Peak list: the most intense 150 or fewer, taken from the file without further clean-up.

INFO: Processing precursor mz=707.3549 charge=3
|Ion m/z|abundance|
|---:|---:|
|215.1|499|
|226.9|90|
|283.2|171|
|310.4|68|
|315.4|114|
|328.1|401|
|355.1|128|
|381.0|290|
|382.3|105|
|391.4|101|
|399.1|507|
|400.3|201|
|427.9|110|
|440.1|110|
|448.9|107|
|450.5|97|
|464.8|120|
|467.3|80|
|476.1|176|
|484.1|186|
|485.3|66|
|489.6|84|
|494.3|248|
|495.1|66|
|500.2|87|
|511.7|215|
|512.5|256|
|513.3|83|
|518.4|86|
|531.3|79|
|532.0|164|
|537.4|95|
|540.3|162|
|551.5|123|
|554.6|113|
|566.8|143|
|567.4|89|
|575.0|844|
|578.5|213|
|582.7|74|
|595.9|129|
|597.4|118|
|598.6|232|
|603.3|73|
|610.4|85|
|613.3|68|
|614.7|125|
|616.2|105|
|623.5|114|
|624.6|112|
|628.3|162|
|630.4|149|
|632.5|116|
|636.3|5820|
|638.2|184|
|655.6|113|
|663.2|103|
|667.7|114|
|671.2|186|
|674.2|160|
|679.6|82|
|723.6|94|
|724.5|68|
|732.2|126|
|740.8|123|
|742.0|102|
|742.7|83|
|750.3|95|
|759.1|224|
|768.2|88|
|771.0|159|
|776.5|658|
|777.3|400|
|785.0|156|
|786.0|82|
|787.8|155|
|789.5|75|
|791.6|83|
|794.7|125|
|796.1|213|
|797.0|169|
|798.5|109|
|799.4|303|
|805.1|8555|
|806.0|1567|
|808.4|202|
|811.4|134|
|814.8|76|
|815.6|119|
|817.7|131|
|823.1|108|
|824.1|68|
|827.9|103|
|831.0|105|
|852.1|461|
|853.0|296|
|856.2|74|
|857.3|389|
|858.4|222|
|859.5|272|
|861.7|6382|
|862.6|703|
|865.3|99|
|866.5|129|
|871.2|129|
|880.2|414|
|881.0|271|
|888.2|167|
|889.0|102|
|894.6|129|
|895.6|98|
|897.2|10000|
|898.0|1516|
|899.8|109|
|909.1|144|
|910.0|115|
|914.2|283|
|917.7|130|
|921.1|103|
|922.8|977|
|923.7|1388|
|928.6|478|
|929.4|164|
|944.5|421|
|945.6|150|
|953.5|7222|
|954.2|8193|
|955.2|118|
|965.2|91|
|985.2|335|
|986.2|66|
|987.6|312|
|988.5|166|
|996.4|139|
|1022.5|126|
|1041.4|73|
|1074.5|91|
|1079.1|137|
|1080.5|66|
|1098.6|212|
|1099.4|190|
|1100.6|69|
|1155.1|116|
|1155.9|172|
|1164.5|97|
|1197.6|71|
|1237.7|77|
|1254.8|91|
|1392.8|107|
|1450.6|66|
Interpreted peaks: 857.3 [y7], 1098.6 [y10], 776.5 [y13^2], 805.1 [y14^2], 861.7 [y15^2], 575.0 [y15^3], 897.2 [y16^2], 953.5 [y17^2], 636.3 [y17^3], 215.1 [b2], 328.1 [b3], 399.1 [b4], 511.7 [b9^2], 922.8 [b17^2], 987.6 [b18^2], 944.5 [y17-18^2], 494.3 [b5-18], 495.1 [b5-18 M+1]
Call: TLLALGC[Carbamidomethyl]H[Carbamidomethyl]VGIADEHAEEK
ID confidence: 40%
Lower-ranked matches: TLLALGC[Carbamidomethyl]HVGIADEH[Carbamidomethyl]AEEK (20%); TLLALGC[Carbamidomethyl]HVGIADE[Carbamidomethyl]HAEEK (5%)
Measured neutral mass: 2119.043 Da

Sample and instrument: Organism(s): Mus musculus. Sample conditions: material: heart ventricle lysate. Digestion: trypsin. These are CID spectra acquired on LTQ Orbitrap Discovery. Expect fragment mass errors of up to 0.5 m/z.